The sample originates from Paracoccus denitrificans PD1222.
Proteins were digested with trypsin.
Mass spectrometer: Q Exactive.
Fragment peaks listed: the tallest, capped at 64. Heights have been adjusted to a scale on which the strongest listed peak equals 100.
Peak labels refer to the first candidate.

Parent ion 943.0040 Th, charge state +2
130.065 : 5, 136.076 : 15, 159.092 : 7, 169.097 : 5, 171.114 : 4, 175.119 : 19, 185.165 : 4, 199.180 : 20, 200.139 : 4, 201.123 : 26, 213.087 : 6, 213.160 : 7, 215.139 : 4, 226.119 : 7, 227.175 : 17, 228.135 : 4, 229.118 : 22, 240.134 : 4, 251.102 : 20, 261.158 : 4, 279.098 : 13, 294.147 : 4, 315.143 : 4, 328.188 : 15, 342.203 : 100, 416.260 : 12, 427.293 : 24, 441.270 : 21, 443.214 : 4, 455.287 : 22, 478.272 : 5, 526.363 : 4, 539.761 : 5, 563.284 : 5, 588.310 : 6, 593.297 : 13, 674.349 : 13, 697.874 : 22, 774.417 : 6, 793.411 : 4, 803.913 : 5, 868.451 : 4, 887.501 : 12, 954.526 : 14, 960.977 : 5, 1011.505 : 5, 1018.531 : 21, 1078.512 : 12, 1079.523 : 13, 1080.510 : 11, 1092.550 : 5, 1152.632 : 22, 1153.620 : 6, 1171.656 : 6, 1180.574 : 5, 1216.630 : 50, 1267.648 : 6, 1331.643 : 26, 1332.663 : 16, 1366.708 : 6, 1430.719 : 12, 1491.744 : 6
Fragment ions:
* 199.180 = a2
* 227.175 = b2
* 294.147 = y2
* 328.188 = int. DIV
* 342.203 = b3
* 427.293 = a4
* 441.270 = int. LDIV
* 443.214 = int. DIVD
* 455.287 = b4
* 478.272 = y4
* 593.297 = y5
* 674.349 = y6-H2O
* 793.411 = y7
* 954.526 = y9-CH4SO
* 1018.531 = y9
* 1152.632 = y11-CH4SO
* 1216.630 = y11
* 1267.648 = y12-CH4SO
* 1331.643 = y12
* 1430.719 = y13
Peptide candidates: {"LLDIVDPTPQTVDALM[+15.9949]K": "99%"}
Mods: oxidation on M16
Chemical formula: C83H141N19O28S
Monoisotopic mass: 1883.9914 Da
Precursor error: +1.1 ppm
Matched intensity: 53%
Bonds covered: 10 of 16
Neutral mass: 1883.993 Da
Order taken from the database: P7-T8, P9-Q10, T11-V12, A14-L15, M16-K17